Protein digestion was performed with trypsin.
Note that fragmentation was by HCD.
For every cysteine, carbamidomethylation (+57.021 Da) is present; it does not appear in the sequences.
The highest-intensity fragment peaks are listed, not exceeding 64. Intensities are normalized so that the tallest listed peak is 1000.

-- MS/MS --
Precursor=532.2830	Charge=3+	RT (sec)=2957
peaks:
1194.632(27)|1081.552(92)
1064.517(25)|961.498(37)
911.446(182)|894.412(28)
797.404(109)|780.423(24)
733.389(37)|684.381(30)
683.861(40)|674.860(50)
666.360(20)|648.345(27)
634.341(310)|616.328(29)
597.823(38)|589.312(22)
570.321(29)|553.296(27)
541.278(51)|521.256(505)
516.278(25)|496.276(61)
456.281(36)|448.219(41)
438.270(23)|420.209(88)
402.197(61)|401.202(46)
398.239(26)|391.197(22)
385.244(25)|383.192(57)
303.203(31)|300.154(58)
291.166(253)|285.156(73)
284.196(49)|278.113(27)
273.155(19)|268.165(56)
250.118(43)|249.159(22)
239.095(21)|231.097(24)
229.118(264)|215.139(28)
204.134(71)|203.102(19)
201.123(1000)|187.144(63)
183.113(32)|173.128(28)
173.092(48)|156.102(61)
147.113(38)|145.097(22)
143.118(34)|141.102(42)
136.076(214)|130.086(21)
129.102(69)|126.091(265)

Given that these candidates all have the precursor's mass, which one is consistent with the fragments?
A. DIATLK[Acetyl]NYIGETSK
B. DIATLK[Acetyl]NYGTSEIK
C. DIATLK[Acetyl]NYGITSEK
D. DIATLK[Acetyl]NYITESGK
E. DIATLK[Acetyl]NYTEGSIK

Best fit: D

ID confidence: 90%
Ions assigned:
* 201.123 = a2
* 521.256 = y5
* 634.341 = y6
* 126.091 = K(ac)-NH3 immonium
* 229.118 = b2
* 291.166 = y3
* 136.076 = Y immonium
* 911.446 = y8
* 797.404 = y7
* 1081.552 = y9
* 420.209 = y4
* 285.156 = int K[Acetyl]N
* 204.134 = y2
* 129.102 = y1-H2O
* 187.144 = int TL-CO
* 496.276 = b5-H2O
* 402.197 = y4-H2O
* 300.154 = b3
* 383.192 = b4-H2O
* 541.278 = y9^2
* 674.860 = y12-H2O^2
* 284.196 = int LK[Acetyl]
* 173.092 = int AT
* 401.202 = b4
* 250.118 = int NY-CO
* 448.219 = int K[Acetyl]NY
* 683.861 = y12^2
* 597.823 = y10^2
* 147.113 = y1
* 961.498 = b8
* 456.281 = int ATLK[Acetyl]
* 143.118 = K(ac) immonium
* 616.328 = y6-H2O
* 215.139 = int TL
* 894.412 = y8-NH3
* 278.113 = int NY
* 648.345 = y11^2
* 1194.632 = y10
* 398.239 = int LK[Acetyl]N
* 385.244 = int TLK[Acetyl]
* 1064.517 = y9-NH3
* 780.423 = b7-H2O
* 231.097 = int TE
* 145.097 = int AT-CO
* 589.312 = y10-NH3^2
* 391.197 = int NYI
* 130.086 = y1-NH3
* 273.155 = y3-H2O
* 203.102 = int TE-CO